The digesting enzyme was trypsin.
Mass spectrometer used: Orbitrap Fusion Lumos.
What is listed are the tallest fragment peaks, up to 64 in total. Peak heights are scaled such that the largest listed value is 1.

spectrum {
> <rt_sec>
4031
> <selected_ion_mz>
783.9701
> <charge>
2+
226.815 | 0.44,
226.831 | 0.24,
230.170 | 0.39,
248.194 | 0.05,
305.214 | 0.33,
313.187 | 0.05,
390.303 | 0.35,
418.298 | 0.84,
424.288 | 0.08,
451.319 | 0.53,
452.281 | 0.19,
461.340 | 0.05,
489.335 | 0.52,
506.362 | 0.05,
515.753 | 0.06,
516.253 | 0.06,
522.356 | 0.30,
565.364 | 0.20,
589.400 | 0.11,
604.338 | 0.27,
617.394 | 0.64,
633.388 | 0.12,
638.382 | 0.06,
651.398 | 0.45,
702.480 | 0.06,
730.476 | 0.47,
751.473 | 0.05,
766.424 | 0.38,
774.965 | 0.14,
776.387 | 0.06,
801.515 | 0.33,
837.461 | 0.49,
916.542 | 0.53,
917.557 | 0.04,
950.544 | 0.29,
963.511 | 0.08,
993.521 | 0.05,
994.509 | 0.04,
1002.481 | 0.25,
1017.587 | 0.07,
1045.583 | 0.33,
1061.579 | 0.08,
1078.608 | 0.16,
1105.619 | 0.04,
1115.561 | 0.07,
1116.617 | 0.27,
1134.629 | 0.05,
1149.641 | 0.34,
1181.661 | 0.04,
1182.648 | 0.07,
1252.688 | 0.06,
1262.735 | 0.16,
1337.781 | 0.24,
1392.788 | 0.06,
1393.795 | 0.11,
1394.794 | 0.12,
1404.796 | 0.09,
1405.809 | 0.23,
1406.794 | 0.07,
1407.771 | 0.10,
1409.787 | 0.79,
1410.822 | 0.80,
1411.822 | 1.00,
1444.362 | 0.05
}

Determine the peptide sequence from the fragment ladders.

For the precursor at m/z 783.9701 in charge state 2+, the neutral mass is 1565.926 Da.

y series | from C-terminus | start H2O + H+ (19.018):
y1 451.319: +432.301 = K(+304.21)
y2 522.356: +71.037 = A
y3 651.398: +129.042 = E
y4 766.424: +115.026 = D
y5 837.461: +71.037 = A
y6 950.544: +113.083 = L/I
y7 1078.608: +128.064 = Q
y8 1149.641: +71.033 = A
Spacing between the final y ion and MH+: 417.29 = L/I with the terminal +304.21

b ladder as read from the N-terminus, with a proton (1.007) as the base:
b1 418.298: +417.291 = L/I with the terminal +304.21
b2 489.335: +71.037 = A
b3 617.394: +128.059 = Q
b4 730.476: +113.082 = L/I
b5 801.515: +71.039 = A
b6 916.542: +115.027 = D
b7 1045.583: +129.041 = E
b8 1116.617: +71.034 = A
Subtracting water and the last b ion from MH+: 432.31 = K(+304.21)

The spectrum matches (tmtpro)-LAQLADEAK(tmtpro), whose calculated mass is 1565.927 Da. The mass differences alone cannot distinguish L from I.

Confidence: 0.99
Fragment annotation: 451.319: y1 +K(tmtpro); 522.356: y2 +A; 651.398: y3 +E; 766.424: y4 +D; 837.461: y5 +A; 950.544: y6 +L; 1078.608: y7 +Q; 1149.641: y8 +A; 418.298: b1 +(tmtpro)-L; 489.335: b2 +A; 617.394: b3 +Q; 730.476: b4 +L; 801.515: b5 +A; 916.542: b6 +D; 1045.583: b7 +E; 1116.617: b8 +A; 633.388: y3-H2O; 1061.579: y7-NH3; 390.303: a1; 461.340: a2; 589.400: a3; 702.480: a4; 1017.587: a7; 774.965: precursor-H2O++; 313.187: internal AQL; 305.214: intact tag